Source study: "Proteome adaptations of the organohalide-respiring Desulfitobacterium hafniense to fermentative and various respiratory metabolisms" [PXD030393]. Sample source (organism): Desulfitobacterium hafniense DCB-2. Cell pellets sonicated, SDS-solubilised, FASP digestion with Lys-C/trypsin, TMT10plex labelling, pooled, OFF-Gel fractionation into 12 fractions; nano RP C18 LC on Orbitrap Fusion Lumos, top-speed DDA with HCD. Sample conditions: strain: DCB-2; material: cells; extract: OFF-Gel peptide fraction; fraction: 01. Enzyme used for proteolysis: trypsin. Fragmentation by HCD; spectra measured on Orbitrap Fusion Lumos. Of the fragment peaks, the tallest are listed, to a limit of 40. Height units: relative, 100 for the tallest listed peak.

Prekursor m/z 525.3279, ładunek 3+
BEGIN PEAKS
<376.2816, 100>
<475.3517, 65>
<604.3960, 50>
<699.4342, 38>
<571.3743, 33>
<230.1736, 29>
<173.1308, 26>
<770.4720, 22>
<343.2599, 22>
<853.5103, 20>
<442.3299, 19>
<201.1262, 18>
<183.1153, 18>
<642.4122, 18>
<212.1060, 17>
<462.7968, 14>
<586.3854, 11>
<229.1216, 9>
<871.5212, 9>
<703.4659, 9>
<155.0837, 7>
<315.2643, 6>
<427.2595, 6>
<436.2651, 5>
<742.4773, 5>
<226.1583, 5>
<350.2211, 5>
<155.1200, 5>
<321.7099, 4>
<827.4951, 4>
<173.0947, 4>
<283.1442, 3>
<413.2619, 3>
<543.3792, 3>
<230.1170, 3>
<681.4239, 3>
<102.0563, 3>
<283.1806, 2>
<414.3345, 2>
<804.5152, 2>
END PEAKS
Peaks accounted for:
376.2816,y1+ +K[TMT6plex]
475.3517,y2+ +V
604.3960,y3+ +E
703.4659,y4+ +V
804.5152,y5+ +T
343.2599,b1+ +[TMT6plex]-L
442.3299,b2+ +V
571.3743,b3+ +E
642.4122,b4+ +A
699.4342,b5+ +G
770.4720,b6+ +A
871.5212,b7+ +T
586.3854,y3-H2O+
681.4239,b5-H2O+
853.5103,b7-H2O+
315.2643,a1+
414.3345,a2+
543.3792,a3+
742.4773,a6+
155.0837,int AT-H2O
173.0947,int AT
173.1308,int TV-CO
183.1153,int TV-H2O
201.1262,int TV
212.1060,int GAT-H2O
229.1216,int VE
230.1170,int GAT
102.0563,Imm-E
230.1736,whole tag
Top candidate: [TMT6plex]-LVEAGATVEVK[TMT6plex], probability 99%
PTMs: a TMT 6/10/11-plex tag on the N-terminus and a TMT 6/10/11-plex tag on K11; Calculated mass: 1572.9493 Da; Error: +8.0 ppm; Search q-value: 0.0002; Stretches of unproven order: none